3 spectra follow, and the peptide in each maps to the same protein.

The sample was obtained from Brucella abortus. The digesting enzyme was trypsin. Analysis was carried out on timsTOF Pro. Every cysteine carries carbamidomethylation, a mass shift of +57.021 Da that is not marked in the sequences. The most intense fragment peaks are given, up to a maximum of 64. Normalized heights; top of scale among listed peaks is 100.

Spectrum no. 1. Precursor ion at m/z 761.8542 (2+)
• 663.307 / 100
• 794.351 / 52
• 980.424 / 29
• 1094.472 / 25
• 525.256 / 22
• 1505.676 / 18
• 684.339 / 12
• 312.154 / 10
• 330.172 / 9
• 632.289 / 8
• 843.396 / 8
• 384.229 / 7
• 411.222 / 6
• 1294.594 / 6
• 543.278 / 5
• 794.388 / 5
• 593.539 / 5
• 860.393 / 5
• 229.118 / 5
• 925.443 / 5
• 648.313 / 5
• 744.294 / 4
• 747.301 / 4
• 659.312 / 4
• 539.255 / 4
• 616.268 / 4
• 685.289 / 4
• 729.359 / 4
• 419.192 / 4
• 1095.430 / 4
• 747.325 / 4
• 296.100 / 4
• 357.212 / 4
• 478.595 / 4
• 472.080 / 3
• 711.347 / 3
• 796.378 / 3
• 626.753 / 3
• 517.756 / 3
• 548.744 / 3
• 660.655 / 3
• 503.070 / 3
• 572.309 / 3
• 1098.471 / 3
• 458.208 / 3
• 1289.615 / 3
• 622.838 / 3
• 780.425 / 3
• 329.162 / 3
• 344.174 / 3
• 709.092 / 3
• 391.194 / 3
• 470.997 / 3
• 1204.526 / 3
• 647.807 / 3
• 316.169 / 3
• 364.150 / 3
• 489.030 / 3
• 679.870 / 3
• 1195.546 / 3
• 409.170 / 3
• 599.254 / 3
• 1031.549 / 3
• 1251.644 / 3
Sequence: IDTVNWMPFEDR (prob. 99%)
Labelled peaks: 663.31: y5 | 794.35: y6 | 980.42: y7 | 1094.47: y8 | 312.15: b3-18 | 330.17: b3 | 411.22: b4-18 | 1294.59: y10 | 543.28: b5 | 860.39: b7 | 229.12: b2 | 648.31: y10^2+i | 729.36: b6 | 419.19: y3 | 711.35: b6-18 | 647.81: y10^2

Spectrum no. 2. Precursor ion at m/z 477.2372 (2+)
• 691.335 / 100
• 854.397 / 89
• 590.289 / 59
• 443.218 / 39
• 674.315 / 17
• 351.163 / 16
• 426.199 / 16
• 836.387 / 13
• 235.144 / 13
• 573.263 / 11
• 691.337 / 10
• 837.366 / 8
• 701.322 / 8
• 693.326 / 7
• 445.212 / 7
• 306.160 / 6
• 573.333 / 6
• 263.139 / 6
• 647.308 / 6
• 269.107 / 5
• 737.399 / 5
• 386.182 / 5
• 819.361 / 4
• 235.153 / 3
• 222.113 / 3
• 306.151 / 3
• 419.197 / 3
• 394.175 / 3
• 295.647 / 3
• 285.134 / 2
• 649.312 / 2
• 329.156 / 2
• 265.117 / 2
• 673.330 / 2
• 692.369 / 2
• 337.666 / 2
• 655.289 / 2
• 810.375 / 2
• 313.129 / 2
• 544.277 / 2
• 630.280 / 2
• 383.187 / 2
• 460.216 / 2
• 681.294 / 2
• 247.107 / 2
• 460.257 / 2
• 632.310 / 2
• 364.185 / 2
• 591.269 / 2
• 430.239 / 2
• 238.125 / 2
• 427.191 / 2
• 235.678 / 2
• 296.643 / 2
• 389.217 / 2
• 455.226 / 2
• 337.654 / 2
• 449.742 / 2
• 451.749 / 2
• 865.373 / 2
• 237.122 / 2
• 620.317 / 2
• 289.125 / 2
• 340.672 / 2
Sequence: VYTFHMR (prob. 99%)
Labelled peaks: 691.34: y5 | 854.40: y6 | 590.29: y4 | 443.22: y3 | 674.32: y5-17 | 836.39: y6-18 | 235.14: a2 | 573.26: y4-17 | 837.37: y6-17 | 306.16: y2 | 263.14: b2 | 269.11: internal HM | 386.18: internal TFH | 295.65: y4^2 | 285.13: internal FH | 265.12: internal YT | 673.33: y5-18 | 247.11: internal YT-18 | 364.19: b3 | 337.65: y5-17^2 | 237.12: internal YT-28

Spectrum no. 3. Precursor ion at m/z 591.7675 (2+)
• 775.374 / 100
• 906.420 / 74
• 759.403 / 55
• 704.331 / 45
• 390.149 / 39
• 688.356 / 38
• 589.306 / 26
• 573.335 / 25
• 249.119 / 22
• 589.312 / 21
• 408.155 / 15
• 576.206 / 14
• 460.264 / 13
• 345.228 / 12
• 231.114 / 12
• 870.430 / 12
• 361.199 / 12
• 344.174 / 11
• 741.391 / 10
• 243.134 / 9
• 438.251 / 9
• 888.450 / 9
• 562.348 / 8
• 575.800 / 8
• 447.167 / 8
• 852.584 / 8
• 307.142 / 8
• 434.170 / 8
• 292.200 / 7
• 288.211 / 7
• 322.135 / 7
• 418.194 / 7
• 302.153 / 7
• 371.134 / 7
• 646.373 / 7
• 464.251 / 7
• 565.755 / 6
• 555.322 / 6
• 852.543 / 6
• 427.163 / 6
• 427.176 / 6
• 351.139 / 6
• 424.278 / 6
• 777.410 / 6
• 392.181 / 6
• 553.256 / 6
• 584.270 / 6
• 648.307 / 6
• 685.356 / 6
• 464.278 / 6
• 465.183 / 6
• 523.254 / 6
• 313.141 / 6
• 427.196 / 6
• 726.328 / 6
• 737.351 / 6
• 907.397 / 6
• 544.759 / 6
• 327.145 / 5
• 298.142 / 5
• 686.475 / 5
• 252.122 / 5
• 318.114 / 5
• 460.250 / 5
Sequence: EFMADEVWR (prob. 99%)
Labelled peaks: 775.37: y6 | 906.42: y7 | 704.33: y5 | 390.15: b3-18 | 249.12: a2 | 589.31: y4 | 408.16: b3 | 576.21: b5-18 | 460.26: y3 | 361.20: y2 | 344.17: y2-17 | 465.18: internal FMAD | 318.11: internal MAD

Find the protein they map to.
Oligopeptide ABC transporter, periplasmic oligopeptide-binding protein (BruAb2_0685, Q577U2).

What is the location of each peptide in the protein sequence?
VYTFHMR (82-88), IDTVNWMPFEDR (227-238), EFMADEVWR (309-317).

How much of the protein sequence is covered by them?
The peptides include 28 of the 525 residues of the protein (5%).